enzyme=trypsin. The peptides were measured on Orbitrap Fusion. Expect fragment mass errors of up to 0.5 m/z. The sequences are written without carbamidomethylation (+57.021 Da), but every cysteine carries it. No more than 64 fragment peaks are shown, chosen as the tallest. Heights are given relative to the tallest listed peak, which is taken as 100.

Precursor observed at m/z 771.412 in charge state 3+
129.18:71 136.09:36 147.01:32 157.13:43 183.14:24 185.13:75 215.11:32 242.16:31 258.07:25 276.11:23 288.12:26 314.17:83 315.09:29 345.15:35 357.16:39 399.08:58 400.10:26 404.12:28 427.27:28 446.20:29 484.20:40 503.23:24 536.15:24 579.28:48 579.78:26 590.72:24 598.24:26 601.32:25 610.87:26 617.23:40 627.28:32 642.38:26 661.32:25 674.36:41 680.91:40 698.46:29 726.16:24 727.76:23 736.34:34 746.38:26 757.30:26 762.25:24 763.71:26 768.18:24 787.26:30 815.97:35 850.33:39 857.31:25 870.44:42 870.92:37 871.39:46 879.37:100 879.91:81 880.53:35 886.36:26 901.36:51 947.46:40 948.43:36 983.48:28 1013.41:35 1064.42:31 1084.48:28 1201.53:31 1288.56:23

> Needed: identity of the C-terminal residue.
Lysine, symbol K.

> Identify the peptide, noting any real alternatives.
{"AIELKPTSALSHYNLGNVQEK": "99%"}

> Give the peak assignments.
- y1, 147.01
- y2, 276.11
- y3, 404.12
- y4, 503.23
- y5, 617.23
- y6, 674.36
- y8, 901.36
- y10, 1201.53
- y10(2+), 601.32
- y11, 1288.56
- y16(2+), 879.37
- b2, 185.13
- b3, 314.17
- b4, 427.27
- b14(2+), 763.71
- y1-H2O, 129.18
- y2-H2O, 258.07
- a2, 157.13
- y9 or y19(2+), 1064.42
- Y immonium, 136.09

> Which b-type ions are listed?
b2, b3, b4 and b14.

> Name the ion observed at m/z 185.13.
Identity of m/z 185.13: b2 - the first 2 residues (AI), charge 1+.

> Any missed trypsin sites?
The peptide contains none.

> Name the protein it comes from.
Glycosyl transferase, family 2 (Tery_1492, Q115P5), residues 72 to 92.